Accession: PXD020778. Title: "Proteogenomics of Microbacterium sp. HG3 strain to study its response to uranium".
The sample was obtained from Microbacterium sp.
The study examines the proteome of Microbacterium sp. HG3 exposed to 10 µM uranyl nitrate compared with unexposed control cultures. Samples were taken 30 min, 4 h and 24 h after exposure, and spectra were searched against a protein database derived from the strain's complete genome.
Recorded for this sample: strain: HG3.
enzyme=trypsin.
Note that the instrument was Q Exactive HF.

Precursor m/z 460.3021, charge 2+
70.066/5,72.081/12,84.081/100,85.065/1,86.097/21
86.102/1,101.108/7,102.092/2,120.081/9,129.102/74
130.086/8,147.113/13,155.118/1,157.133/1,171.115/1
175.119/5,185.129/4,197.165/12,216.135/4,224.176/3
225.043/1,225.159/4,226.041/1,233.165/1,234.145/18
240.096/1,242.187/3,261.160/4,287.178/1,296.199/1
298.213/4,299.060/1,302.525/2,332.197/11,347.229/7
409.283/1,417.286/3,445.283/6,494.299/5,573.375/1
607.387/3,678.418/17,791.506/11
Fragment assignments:
K-17 immonium: 84.08
L/I immonium: 86.10
a1: 101.11
F immonium: 120.08
y1-18: 129.10
y1-17: 130.09
y1: 147.11
y2-18: 216.14
b2-18: 224.18
b2-17: 225.16
y2: 234.15
b2: 242.19
b3-17: 296.20
internal LAL: 298.21
internal ALF: 332.20
y3: 347.23
b4-17: 409.28
internal LALF: 445.28
y4: 494.30
b5: 573.38
y5: 607.39
y6: 678.42
y7: 791.51
Peptide matches:
- KLALFLSK [confident]
Mods: none; Explained intensity: 84%; Observed mass: 918.590 Da